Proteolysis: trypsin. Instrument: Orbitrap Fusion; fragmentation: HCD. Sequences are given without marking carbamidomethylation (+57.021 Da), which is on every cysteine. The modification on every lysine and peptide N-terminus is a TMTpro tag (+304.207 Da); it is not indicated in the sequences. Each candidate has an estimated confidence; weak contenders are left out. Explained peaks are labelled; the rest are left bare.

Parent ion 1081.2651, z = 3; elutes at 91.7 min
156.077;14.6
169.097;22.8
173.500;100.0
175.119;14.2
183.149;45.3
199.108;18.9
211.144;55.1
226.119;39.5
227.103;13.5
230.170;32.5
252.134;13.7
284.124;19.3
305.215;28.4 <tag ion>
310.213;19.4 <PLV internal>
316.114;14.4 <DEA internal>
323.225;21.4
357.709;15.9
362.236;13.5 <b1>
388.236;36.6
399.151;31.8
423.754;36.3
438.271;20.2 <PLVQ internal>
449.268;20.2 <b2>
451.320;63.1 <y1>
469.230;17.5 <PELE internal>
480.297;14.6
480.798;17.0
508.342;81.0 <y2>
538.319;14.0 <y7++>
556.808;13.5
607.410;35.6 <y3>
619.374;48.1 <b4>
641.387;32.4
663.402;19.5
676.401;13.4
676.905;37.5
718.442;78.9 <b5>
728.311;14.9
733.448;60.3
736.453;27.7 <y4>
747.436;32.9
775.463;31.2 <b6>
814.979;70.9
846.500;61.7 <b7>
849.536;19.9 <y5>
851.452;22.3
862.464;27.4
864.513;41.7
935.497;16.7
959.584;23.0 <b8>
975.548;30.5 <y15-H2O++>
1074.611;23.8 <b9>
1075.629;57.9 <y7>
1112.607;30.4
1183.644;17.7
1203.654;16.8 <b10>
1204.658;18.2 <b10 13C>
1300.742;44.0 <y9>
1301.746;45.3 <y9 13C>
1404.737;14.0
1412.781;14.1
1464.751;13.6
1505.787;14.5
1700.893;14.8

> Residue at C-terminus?
K (lysine).

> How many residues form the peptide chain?
It contains 26 residues.

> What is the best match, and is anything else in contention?
GSGLVGALDEAETPLVQPQPELEVGK
Confidence: near certain
Close rivals: n/a